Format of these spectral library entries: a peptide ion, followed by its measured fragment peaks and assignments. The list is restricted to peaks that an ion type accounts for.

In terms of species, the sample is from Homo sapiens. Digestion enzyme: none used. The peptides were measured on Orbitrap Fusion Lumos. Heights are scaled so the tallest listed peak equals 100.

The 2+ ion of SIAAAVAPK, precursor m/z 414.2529
173.128   100 "a2" / 627.381   71 "y7" / 244.165   37 "y2" / 201.123   19 "b2" / 315.202   14 "y3" /
556.344   11 "y6" / 313.186   11 "AAAV internal" / 485.308   8 "y5" / 226.155   6 "y2-H2O" / 214.118   5 "AAA internal" /
272.160   5 "b3" / 147.113   4 "y1" / 339.202   3 "AVAP internal" / 143.081   2 "AA internal" / 242.149   2 "AAV internal" /
169.097   2 "AP internal" / 130.086   2 "y1-NH3" / 157.133   2 "IA-CO internal" / 185.128   1 "IA internal" / 143.117   1 "AV-CO internal" /
297.191   1 "y3-H2O" / 171.113   1 "AV internal"
ID confidence: secure, 99%

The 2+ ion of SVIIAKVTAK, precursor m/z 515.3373
843.565   100 "y8" / 1029.661   68 "precursor" / 730.481   54 "y7" / 129.102   49 "y1-H2O" / 617.397   37 "y6" /
187.107   22 "b2" / 159.113   22 "a2" / 300.191   16 "b3" / 546.361   7 "y5" / 200.139   6 "y2-H2O" /
942.632   6 "y9" / 147.113   3 "y1" / 418.266   3 "y4" / 319.196   3 "y3" / 413.275   3 "b4" /
201.123   2 "y2-NH3"
ID confidence: secure, 99%

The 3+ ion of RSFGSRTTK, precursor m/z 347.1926
865.460   100 "a8" / 1039.558   81 "precursor" / 129.102   77 "y1-H2O" / 893.456   53 "b8" / 875.445   42 "b8-H2O" /
130.086   39 "y1-NH3" / 120.081   34 "imm. F" / 691.360   29 "b6" / 147.112   28 "y1" / 244.140   28 "b2" /
448.230   23 "b4" / 391.207   20 "b3" / 649.359   18 "y6" / 396.709   18 "b7^2+" / 674.335   11 "b6-NH3" /
592.340   9 "y5" / 535.263   8 "b5" / 112.087   8 "imm. R-NH3" / 227.113   7 "b2-NH3" / 363.212   6 "a3" /
226.129   6 "b2-H2O" / 631.356   6 "y6-H2O" / 216.144   5 "a2"
ID confidence: secure, 99%

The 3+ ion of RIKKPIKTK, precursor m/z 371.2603
129.102   100 "y1-H2O" / 586.392   90 "y5" / 526.381   75 "b4" / 1111.759   45 "precursor" / 398.286   39 "b3" /
568.379   22 "y5-H2O" / 376.255   22 "y3" / 708.526   20 "a6" / 509.355   17 "b4-NH3" / 864.611   16 "b7" /
248.160   15 "y2" / 489.339   15 "y4" / 381.260   12 "b3-NH3" / 736.519   11 "b6" / 270.192   9 "b2" /
130.086   8 "y1-NH3" / 230.150   8 "y2-H2O" / 358.244   7 "y3-H2O" / 147.113   7 "y1" / 242.197   7 "a2" /
312.221   6 "b5^2+" / 254.689   5 "b4-H2O^2+"
ID confidence: secure, 99%

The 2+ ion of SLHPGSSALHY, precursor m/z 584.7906
831.398   100 "y8" / 1168.571   82 "precursor" / 338.181   42 "b3" / 968.456   39 "y9" / 110.071   30 "imm. H" /
850.438   20 "b9" / 950.445   12 "y9-H2O" / 319.139   12 "y2" / 320.171   12 "b3-H2O" / 987.496   10 "b10" /
734.346   6 "y7" / 737.358   6 "b8" / 822.443   4 "a9" / 513.266   4 "PGSSAL internal" / 813.386   3 "y8-H2O" /
503.257   3 "y4" / 173.128   3 "a2" / 432.221   3 "y3" / 416.203   2 "y8^2+" / 235.118   2 "HP internal" /
136.075   2 "imm. Y" / 251.149   2 "LH internal"
ID confidence: secure, 99%